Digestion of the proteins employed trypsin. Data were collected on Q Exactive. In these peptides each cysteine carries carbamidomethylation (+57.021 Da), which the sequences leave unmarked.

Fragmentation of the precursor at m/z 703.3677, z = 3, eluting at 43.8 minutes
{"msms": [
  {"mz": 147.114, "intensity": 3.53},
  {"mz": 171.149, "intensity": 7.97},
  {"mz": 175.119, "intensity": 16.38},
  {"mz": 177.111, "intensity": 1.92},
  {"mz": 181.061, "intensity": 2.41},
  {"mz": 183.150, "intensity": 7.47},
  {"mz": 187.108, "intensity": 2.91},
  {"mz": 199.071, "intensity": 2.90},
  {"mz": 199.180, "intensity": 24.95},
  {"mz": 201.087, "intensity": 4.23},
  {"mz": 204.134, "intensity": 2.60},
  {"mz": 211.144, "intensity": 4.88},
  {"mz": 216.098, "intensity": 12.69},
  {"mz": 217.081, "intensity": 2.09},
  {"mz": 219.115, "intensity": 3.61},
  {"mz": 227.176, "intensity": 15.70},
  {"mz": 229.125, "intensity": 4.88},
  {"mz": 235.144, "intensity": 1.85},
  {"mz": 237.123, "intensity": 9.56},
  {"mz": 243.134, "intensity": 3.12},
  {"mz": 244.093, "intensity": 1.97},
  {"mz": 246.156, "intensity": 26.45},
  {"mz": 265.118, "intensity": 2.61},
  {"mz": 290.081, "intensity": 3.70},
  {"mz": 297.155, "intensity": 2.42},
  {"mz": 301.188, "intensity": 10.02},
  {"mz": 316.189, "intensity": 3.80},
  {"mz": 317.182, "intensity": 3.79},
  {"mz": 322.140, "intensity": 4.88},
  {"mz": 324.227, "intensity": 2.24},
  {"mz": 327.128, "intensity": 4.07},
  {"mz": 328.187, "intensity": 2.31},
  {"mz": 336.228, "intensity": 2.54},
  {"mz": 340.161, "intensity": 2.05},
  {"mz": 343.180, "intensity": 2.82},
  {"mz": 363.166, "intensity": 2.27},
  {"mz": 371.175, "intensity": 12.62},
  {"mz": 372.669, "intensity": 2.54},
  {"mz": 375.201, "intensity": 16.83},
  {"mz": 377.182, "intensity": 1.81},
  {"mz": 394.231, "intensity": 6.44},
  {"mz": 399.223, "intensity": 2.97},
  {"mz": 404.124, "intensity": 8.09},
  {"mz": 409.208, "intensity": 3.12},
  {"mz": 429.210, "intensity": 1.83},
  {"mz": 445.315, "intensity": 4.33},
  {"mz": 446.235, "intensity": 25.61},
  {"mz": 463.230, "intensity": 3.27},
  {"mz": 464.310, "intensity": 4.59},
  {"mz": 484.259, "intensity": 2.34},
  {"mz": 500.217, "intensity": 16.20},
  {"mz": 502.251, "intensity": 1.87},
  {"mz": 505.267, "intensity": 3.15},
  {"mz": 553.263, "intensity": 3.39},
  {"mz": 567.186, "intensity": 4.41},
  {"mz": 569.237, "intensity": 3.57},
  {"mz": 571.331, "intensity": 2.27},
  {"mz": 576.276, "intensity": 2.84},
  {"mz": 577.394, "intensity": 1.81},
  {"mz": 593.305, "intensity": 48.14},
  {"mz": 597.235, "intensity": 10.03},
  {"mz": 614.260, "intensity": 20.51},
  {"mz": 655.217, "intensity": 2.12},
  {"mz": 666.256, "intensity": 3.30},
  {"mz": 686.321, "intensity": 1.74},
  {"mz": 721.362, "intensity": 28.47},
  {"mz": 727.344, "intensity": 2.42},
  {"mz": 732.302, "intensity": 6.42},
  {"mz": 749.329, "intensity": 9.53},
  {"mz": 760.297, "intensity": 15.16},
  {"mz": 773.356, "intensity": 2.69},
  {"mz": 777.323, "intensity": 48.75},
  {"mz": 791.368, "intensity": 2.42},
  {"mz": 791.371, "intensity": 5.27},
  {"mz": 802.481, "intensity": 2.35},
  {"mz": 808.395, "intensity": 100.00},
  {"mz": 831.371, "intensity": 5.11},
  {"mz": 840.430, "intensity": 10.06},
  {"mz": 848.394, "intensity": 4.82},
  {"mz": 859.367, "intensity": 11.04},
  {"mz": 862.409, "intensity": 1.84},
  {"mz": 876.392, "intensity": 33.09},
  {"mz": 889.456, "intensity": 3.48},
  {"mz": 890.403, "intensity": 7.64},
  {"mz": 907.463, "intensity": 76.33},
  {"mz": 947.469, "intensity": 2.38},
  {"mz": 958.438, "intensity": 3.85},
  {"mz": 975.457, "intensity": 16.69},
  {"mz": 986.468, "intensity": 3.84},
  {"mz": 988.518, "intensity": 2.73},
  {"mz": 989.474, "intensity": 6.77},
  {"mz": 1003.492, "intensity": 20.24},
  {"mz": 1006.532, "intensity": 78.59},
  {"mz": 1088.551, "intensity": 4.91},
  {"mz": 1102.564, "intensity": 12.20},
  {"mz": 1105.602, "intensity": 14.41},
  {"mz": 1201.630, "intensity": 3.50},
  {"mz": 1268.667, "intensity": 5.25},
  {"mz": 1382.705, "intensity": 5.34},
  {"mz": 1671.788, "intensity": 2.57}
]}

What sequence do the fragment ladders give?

The precursor ion (m/z 703.3677, charge 3+) has a neutral mass of 2107.081 Da.

The y ladder begins at 19.018 (water plus a proton) and is read from the C-terminus:
y1 175.119: +156.101 = R
y2 246.156: +71.037 = A
y3 375.201: +129.045 = E
y4 446.235: +71.034 = A
y5 593.305: +147.070 = F
y6 721.362: +128.057 = Q
y7 808.395: +87.033 = S
y8 907.463: +99.068 = V
y9 1006.532: +99.069 = V
y10 1105.602: +99.070 = V
y11 1268.667: +163.065 = Y
y12 1382.705: +114.038 = N
y14 1671.788: +289.083 = a gap, perhaps C(+57.02) + E
Last y ion to whole peptide (MH+): 436.30 = a gap, not read here

Starting from a proton (1.007), the b series reads from the N-terminus:
b2 227.176: +226.169 = maybe L/I + L/I
b3 324.227: +97.051 = P
b? 840.430: +516.203 = a gap, not read here
b? 1003.492: +163.062 = Y
b? 1102.564: +99.072 = V
b? 1201.630: +99.066 = V

Given the precursor mass, the b ion at 324.227 and the y ion at 1671.788 break bonds that are 113.08 apart: L/I

Partial sequence: [gap 226.169]PL[gap 289.083]NYVVVSQFAEAR. Any L could be I.

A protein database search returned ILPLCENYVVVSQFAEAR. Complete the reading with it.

- IL: calculated 226.168, observed 226.169
- C(+57.02)E: calculated 289.073, observed 289.083
Calculated mass 2107.077 Da; observed 2107.081 Da.

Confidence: 0.99
Assigned peaks: 175.12 is y1; 183.15 is int. LP-CO; 187.11 is int. VS; 199.18 is a2; 201.09 is int. AE; 211.14 is int. LP; 216.10 is int. SQ; 227.18 is b2; 244.09 is int. EN; 246.16 is y2; 290.08 is int. CE; 297.16 is y5++; 324.23 is b3; 363.17 is int. SQF; 371.18 is int. PLC; 375.20 is y3; 377.18 is int. NYV; 404.12 is int. CEN; 429.21 is y4-NH3; 446.24 is y4; 484.26 is int. LPLC; 500.22 is int. PLCE; 567.19 is int. CENY; 576.28 is y5-NH3; 593.31 is y5; 614.26 is int. PLCEN; 721.36 is y6; 777.32 is int. PLCENY; 791.37 is y7-NH3; 808.40 is y7; 840.43 is b7; 889.46 is y8-H2O; 907.46 is y8; 986.47 is b8-NH3; 988.52 is y9-H2O; 1003.49 is b8; 1006.53 is y9; 1102.56 is b9; 1105.60 is y10; 1201.63 is b10; 1268.67 is y11; 1382.71 is y12; 1671.79 is y14